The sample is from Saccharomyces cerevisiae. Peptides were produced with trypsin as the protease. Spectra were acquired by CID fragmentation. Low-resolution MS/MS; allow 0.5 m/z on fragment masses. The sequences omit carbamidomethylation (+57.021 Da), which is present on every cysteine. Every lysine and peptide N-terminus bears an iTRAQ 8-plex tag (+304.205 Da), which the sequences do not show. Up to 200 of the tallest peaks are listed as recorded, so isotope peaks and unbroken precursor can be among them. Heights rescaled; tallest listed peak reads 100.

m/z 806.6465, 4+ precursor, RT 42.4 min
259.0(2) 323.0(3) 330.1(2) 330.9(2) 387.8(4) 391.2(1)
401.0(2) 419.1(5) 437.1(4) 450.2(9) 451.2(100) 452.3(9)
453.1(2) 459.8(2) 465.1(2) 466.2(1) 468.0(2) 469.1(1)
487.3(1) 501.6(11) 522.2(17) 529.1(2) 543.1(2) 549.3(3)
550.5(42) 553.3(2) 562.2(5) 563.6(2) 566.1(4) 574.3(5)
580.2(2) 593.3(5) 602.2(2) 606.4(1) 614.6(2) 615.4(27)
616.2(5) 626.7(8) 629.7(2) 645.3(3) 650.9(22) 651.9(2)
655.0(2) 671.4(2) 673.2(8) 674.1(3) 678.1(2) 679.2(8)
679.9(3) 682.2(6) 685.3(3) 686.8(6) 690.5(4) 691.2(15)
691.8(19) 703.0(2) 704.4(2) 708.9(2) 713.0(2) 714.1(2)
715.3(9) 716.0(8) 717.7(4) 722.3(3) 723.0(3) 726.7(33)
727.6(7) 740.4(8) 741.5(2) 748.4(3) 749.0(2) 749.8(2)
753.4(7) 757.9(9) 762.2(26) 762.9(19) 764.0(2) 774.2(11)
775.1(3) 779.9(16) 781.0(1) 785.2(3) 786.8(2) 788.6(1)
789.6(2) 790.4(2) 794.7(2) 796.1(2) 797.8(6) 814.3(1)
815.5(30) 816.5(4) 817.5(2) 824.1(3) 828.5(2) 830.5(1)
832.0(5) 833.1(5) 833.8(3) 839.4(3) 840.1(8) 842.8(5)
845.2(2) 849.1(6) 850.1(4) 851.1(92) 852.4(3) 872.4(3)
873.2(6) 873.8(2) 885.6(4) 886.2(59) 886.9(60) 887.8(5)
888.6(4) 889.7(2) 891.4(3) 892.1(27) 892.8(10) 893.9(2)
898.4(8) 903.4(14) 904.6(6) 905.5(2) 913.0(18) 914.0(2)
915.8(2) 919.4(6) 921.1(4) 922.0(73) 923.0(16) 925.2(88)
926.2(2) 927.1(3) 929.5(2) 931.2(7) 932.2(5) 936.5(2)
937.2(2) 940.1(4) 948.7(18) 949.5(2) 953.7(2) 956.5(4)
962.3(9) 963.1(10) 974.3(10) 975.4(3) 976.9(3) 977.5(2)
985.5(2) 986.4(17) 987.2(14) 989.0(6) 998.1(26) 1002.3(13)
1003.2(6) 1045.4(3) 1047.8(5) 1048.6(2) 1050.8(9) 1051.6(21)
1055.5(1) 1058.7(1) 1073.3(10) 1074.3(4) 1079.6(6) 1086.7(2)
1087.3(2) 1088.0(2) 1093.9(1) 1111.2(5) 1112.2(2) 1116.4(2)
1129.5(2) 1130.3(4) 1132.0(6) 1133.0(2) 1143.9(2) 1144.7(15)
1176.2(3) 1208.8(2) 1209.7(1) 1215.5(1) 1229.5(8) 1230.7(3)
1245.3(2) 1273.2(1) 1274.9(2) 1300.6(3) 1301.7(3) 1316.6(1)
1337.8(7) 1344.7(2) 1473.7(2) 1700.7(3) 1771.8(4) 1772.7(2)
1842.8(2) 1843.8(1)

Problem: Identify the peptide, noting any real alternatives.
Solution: {"NPEEVEQVAEEAAAAEEGEEEEVK": "99%"}

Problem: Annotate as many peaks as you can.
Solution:
451.2 y1
452.3 y1 13C
550.5 y2
615.4 b8^2+
645.3 b3
650.9 b9^2+
691.8 y9^2+
726.7 y10^2+
774.2 b4
775.1 b4 13C
779.9 b11^2+
815.5 b12^2+
851.1 b13^2+
886.9 b14^2+
913.0 b15-H2O^2+
922.0 b15^2+
962.3 y15^2+
986.4 b16^2+
998.1 y16^2+
1002.3 b6
1003.2 b6 13C
1050.8 b17^2+
1176.2 y19^2+
1229.5 b8
1230.7 b8 13C
1300.6 b9
1301.7 b9 13C
1700.7 b13
1771.8 b14
1772.7 b14 13C

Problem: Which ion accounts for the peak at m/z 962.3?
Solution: m/z 962.3 represents y15^2+, namely the last 15 residues (EEAAAAEEGEEEEVK), charge 2+.

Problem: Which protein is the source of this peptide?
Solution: Small ribosomal subunit protein uS2B (RPS0B, P46654), residues 206 to 229.